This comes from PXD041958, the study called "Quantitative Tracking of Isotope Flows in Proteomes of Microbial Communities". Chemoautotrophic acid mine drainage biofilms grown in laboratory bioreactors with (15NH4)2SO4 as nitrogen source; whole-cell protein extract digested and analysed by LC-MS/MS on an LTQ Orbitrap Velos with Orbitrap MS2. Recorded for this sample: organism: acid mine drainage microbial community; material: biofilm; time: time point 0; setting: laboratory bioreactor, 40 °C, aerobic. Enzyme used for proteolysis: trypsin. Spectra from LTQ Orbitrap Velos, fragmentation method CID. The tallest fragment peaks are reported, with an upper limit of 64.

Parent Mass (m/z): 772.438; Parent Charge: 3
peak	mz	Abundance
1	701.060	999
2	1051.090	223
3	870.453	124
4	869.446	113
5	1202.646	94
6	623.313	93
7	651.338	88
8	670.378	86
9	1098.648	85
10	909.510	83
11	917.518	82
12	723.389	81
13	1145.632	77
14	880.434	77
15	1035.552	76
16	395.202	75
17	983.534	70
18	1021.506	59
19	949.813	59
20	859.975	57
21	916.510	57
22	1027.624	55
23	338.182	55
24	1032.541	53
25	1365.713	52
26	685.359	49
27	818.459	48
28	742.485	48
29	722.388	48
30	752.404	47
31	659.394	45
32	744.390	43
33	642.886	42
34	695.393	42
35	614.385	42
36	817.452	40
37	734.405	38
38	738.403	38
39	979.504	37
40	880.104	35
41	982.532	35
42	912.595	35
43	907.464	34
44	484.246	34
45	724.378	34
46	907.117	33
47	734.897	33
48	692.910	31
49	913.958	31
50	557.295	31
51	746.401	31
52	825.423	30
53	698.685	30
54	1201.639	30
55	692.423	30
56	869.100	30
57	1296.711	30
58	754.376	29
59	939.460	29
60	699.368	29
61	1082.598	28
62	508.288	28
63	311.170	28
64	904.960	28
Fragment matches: {"y20+++": 701.060, "y20++": 1051.090, "y17++": 909.510, "y16++": 859.975, "b9": 916.510, "y12++": 642.886}
Possible peptides:
1. ITPSVVAFTDKGEVLVGQ[Deamidated]VAKR (0.75)
Precursor neutral mass: 2314.292 Da